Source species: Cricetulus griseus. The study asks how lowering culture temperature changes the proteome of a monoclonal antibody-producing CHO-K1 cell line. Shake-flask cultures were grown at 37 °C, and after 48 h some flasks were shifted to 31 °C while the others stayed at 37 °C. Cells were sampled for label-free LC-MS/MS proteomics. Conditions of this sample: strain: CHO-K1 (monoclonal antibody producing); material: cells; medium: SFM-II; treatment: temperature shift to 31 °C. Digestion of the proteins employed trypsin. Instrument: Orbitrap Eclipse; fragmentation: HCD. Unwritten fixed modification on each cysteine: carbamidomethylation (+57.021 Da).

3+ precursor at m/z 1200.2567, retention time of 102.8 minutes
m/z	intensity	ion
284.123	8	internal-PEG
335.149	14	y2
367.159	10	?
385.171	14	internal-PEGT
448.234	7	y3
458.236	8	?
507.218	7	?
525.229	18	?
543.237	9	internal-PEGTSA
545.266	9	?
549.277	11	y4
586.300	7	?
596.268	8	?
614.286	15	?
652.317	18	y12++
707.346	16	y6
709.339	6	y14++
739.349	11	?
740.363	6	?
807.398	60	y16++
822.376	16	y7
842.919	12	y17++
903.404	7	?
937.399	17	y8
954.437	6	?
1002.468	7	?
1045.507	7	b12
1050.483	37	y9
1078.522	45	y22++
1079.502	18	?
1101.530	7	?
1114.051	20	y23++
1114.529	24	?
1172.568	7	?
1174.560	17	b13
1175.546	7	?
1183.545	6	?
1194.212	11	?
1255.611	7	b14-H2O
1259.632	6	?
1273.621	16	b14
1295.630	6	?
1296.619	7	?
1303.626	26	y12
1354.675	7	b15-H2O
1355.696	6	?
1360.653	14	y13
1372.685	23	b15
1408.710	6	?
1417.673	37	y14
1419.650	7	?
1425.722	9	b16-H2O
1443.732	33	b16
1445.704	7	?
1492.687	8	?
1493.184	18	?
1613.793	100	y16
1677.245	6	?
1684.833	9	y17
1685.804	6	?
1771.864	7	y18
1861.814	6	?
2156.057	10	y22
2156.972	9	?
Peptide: LASPSGSTSSGLEVVAPEGTSAPVGGPGVLDDSATICR (confidence 90%)
Mass error: +0.4 ppm
Explained intensity: 68%
Backbone bonds with an ion: 18 of 37
Neutral mass: 3597.748 Da
Order not shown by the fragments: L1-L12, P17-T20, P23-V24, P27-V29, S33-A34, C37-R38
Apparently also in the isolation window: FLSEHPGGEEVLLEQAGADATESFEDVGHSPDAR/3 at m/z 1199.55, with 458.236 (y4); 545.266 (y5); 739.349 (y7); 1295.630 (b12); 1408.710 (b13)